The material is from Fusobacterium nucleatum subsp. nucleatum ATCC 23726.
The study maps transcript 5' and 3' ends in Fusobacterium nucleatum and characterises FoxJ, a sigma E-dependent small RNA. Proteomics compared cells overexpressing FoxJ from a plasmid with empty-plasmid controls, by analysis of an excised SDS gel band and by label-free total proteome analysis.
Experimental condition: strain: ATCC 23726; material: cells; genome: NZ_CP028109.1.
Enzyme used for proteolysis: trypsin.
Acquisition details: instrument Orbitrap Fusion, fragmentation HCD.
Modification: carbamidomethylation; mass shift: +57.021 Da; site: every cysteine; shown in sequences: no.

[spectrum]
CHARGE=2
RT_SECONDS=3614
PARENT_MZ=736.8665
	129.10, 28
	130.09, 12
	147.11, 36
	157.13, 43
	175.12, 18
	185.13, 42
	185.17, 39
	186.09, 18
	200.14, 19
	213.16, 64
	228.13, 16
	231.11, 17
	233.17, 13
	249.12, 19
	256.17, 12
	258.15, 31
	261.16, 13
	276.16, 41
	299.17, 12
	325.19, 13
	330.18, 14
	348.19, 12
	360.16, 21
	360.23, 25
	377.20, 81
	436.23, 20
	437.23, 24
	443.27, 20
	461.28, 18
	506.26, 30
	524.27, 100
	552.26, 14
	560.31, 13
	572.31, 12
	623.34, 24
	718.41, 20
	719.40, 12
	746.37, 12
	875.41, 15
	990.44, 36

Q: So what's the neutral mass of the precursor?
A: With 1.00728 as the proton mass, (m/z − 1.00728) × 2 = 1471.718 Da.

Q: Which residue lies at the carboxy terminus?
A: K (lysine).

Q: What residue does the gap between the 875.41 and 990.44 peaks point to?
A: Subtraction gives 115.03, which matches the residue mass of aspartate (D) (115.03).

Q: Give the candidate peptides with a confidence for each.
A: ALANIDEAN(+0.98)ENAVK
Reliability: high
Next best: none in contention

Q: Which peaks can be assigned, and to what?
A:
  157.13 a2
  185.13 b2
  990.44 y9
  147.11 y1
  129.10 y1-H2O
  875.41 y8
  552.26 y10++
  560.31 y5
  746.37 y7
  299.17 int LAN
  256.17 b3
  130.09 y1-NH3